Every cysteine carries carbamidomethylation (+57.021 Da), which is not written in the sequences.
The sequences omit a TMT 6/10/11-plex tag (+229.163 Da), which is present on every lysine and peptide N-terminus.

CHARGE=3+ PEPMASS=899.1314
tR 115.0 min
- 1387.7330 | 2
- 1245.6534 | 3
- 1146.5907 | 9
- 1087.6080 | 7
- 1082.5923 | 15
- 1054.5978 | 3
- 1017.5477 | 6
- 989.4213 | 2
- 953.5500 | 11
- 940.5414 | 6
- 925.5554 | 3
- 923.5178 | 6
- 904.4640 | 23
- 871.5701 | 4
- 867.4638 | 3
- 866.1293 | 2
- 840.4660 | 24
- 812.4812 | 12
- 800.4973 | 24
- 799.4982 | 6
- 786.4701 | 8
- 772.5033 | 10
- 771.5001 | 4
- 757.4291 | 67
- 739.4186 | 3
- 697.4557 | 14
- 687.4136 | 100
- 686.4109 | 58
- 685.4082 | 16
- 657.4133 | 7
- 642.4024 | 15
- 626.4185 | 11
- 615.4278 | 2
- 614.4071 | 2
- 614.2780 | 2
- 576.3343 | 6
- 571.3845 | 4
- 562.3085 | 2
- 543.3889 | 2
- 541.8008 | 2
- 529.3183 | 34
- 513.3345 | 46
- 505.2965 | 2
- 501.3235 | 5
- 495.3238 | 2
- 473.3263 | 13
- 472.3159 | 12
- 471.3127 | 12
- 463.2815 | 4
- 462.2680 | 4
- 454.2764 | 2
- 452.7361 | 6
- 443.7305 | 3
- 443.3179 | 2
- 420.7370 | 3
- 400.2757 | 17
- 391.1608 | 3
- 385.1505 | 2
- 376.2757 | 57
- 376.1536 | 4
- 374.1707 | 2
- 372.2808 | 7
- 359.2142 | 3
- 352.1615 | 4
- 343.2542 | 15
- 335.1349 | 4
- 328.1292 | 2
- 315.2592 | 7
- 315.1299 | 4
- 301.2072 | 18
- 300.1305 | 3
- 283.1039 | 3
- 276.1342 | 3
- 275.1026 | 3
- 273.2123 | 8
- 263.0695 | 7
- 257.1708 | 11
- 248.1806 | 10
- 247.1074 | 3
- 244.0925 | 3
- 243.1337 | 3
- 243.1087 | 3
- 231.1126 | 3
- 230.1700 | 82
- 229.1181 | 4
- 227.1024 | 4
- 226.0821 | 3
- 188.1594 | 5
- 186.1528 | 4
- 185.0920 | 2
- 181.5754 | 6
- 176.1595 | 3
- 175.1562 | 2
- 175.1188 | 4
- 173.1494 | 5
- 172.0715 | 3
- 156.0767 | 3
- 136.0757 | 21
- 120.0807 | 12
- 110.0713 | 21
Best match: AVELDM[Oxidation]LEYGNQFQDALHK - 0.99
Elemental formula: C114[13C]8H189N27[15N]2O37S; Calculated mass: 2694.3729 Da; Error: -0.2 ppm; Explained intensity: 59%; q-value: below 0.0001; Organism: Mus musculus; Measured neutral mass: 2694.372 Da; Order not shown by the fragments: Y9-Q12
Peak annotations: 110.0713 [H immonium], 120.0807 [F immonium], 136.0757 [Y immonium], 172.0715 [internal GN], 229.1181 [internal VE], 230.1700 [intact tag], 243.1087 [internal NQ], 243.1337 [internal EL], 244.0925 [internal QD], 257.1708 [y(2)++], 263.0695 [internal DM[Oxidation]], 273.2123 [a(1)], 276.1342 [internal QF], 300.1305 [internal GNQ], 301.2072 [b(1)], 315.1299 [internal QDA], 335.1349 [internal YGN], 372.2808 [a(2)], 376.1536 [internal LDM[Oxidation]], 376.2757 [y(1)], 391.1608 [internal FQD], 400.2757 [b(2)], 495.3238 [y(2)-H2O], 501.3235 [a(3)], 513.3345 [y(2)], 529.3183 [b(3)], 614.4071 [a(4)], 626.4185 [y(3)], 642.4024 [b(4)], 697.4557 [y(4)], 739.4186 [b(5)-H2O], 757.4291 [b(5)], 812.4812 [y(5)], 840.4660 [b(6)-CH4SO], 904.4640 [b(6)], 923.5178 [y(6)-NH3], 940.5414 [y(6)], 953.5500 [b(7)-CH4SO], 1017.5477 [b(7)], 1082.5923 [b(8)-CH4SO], 1087.6080 [y(7)], 1146.5907 [b(8)], 1245.6534 [b(9)-CH4SO]

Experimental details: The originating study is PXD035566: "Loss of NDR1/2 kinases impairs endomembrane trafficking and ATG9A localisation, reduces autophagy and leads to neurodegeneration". The sample derives from Mus musculus. Sample conditions: strain: C57BL/6J background; material: hippocampus; time: postnatal day 20; extract: total proteome (phospho-enrichment flow-through), high-pH reversed-phase fraction; tmt mix: 5 control and 5 Ndr1/2 double knockout hippocampi; fraction: high-pH fraction 4. Protease for the digest: trypsin. Spectra were acquired by HCD fragmentation; the instrument was Orbitrap Eclipse.